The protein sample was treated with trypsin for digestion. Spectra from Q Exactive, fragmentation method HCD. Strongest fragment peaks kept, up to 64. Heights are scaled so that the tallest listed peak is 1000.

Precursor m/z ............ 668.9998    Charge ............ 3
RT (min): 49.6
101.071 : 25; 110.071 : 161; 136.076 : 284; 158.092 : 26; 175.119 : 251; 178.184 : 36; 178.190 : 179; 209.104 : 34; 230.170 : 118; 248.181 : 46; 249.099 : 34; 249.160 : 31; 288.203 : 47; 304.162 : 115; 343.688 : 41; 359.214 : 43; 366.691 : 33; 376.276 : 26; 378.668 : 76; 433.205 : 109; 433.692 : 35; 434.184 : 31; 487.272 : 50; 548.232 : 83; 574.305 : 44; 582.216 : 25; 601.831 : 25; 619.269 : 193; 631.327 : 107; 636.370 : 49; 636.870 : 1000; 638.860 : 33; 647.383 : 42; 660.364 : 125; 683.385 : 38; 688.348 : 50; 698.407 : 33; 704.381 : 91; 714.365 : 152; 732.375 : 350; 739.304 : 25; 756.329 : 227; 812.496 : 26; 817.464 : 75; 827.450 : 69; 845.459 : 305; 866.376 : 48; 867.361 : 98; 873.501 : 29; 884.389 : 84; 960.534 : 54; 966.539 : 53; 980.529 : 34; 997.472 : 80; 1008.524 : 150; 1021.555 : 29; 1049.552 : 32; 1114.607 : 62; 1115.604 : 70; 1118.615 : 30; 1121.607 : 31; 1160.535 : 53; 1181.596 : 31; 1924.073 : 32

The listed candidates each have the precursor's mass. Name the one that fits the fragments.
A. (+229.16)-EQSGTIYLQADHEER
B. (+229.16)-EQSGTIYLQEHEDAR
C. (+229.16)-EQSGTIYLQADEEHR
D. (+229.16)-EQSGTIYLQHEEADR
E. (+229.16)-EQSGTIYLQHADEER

E fits best. Matched b and y fragment ions: 16 for A, 14 for B, 14 for C, 15 for D and 18 for E.

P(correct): 99%
Assignments:
| m/z | ion |
|---|---|
| 732.375 | b5 |
| 845.459 | b6 |
| 136.076 | Imm-Y |
| 175.119 | y1 |
| 756.329 | y6 |
| 619.269 | y5 |
| 110.071 | Imm-H |
| 714.365 | b5-H2O |
| 1008.524 | b7 |
| 230.170 | whole tag |
| 304.162 | y2 |
| 433.205 | y3 |
| 631.327 | b4 |
| 867.361 | y7-NH3 |
| 704.381 | a5 |
| 884.389 | y7 |
| 548.232 | y4 |
| 997.472 | y8 |
| 378.668 | y6 2+ |
| 817.464 | a6 |
| 827.450 | b6-H2O |
| 1160.535 | y9 |
| 487.272 | b2 |
| 866.376 | y7-H2O |
| 574.305 | b3 |
| 359.214 | b1 |
| 433.692 | y7-H2O 2+ |
| 980.529 | a7 |
| 209.104 | int. HA |
| 434.184 | y7-NH3 2+ |
| 1121.607 | b8 |
| 158.092 | y1-NH3 |
| 101.071 | Imm-Q |
| 739.304 | y6-NH3 |